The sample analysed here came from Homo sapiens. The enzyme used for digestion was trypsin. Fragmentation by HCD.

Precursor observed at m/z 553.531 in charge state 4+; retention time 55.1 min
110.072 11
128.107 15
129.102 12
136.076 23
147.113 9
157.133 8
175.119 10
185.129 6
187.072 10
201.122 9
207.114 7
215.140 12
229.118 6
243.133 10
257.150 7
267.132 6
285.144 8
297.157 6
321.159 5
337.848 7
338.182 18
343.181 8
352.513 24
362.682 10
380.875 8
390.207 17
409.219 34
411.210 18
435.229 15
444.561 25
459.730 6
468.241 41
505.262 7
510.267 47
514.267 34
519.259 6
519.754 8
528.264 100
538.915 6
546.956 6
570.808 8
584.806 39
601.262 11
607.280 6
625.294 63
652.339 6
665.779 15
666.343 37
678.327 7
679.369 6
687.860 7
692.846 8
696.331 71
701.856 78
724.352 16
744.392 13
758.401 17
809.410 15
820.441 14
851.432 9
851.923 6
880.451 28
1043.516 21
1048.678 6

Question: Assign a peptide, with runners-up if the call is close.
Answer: (+42.01)-KRHEMPPHIYAIADTAYR, probability 99%

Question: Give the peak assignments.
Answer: y1+ = 175.119 | y2+ = 338.182 | y3+ = 409.219 | y4+ = 510.267 | y5+ = 625.294 | y6+ = 696.331 | y7+ = 809.410 | y8+ = 880.451 | y9+ = 1043.516 | y13++ = 744.392 | b4++ = 297.157 | b5+ = 724.352 | b5++ = 362.682 | b6++ = 411.210 | b7++ = 459.730 | b8++ = 528.264 | b8+++ = 352.513 | b9++ = 584.806 | b9+++ = 390.207 | b10++ = 666.343 | b10+++ = 444.561 | b11++ = 701.856 | b11+++ = 468.241 | b12++ = 758.401 | b14++ = 851.432 | y2-NH3+ = 321.159 | y5-H2O+ = 607.280 | y6-H2O+ = 678.327 | b8-H2O++ = 519.259 | b8-NH3++ = 519.754 | b11-H2O++ = 692.846 | int. AI-CO = 157.133 | int. AI = 185.129 | int. AD = 187.072 | imm. H = 110.072 | imm. Y = 136.076

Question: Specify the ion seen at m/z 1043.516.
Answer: It is y9+ at m/z 1043.516: the last 9 residues (YAIADTAYR), charge 1+.

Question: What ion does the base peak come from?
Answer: The m/z 528.264 peak is b8++, meaning the first 8 residues (KRHEMPPH), charge 2+.

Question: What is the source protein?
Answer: Myosin-11 (MYH11, P35749), residues 146 to 163.